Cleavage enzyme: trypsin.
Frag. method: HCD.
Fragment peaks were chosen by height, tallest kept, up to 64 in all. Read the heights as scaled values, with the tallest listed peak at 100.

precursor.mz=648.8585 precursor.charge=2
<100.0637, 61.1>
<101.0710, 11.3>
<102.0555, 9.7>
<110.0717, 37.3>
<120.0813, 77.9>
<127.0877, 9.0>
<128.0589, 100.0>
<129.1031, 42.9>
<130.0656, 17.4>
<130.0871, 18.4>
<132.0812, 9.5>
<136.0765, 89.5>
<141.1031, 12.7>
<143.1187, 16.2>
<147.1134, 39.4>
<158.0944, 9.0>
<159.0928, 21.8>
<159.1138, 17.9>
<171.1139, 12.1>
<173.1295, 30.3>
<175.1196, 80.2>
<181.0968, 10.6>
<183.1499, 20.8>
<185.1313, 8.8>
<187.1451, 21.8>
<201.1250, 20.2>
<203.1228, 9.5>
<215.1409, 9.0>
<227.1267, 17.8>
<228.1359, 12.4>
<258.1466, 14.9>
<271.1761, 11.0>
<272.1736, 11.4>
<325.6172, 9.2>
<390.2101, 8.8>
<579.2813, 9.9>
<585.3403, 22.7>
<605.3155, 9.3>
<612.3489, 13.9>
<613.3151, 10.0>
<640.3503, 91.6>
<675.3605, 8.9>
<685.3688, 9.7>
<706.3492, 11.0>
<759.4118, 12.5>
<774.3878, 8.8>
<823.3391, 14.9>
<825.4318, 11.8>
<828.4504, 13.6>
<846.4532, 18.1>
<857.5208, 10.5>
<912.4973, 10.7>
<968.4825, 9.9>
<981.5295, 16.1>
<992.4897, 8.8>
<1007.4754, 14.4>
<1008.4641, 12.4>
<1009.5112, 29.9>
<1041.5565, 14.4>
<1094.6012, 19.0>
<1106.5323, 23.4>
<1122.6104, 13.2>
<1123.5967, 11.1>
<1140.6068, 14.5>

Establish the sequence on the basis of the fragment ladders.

Neutral precursor mass: 1295.702 Da, from m/z 648.8585 at charge 2+.

The y-ion series, read from the C-terminus, with a start of 19.018 (water plus a proton):
y1 175.1196: +156.1018 = R
y 685.3688: +510.2492 = an unresolved gap
y 912.4973: +227.1285 = maybe A + R, or L/I + N, or Q + V; order not shown
y 1140.6068: +228.1095 = maybe D + L/I, or E + V, or M + P; order not shown
Intact peptide (MH+) less the final y ion: 156.10 = R

b series read N-terminus first; origin at a proton (1.007):
b 612.3489: +611.3416 = an unresolved gap
b 759.4118: +147.0629 = F
b 846.4532: +87.0414 = S
b 1009.5112: +163.0580 = Y
b 1122.6104: +113.0992 = L/I
From the final b ion to the full peptide (MH+, water subtracted): 156.09 = R

Sequence with mass gaps: R[228.1095 Da][227.1285 Da]FSYLR. I and L are not distinguished.

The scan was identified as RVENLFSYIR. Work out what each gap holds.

- VE: calculated 228.111, observed 228.1095
- NL: calculated 227.127, observed 227.1285
The whole peptide comes to 1295.699 Da, against 1295.702 measured.

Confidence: high, 99%
Assignments:
102.0555  immonium E
120.0813  immonium F
136.0765  immonium Y
158.0944  y1-17
175.1196  y1
271.1761  y2-17
612.3489  b5
640.3503  precursor-17^2+
685.3688  y5
759.4118  b6
828.4504  b7-18
846.4532  b7
912.4973  y7
992.4897  b8-17
1009.5112  b8
1094.6012  a9
1122.6104  b9
1123.5967  y9-17
1140.6068  y9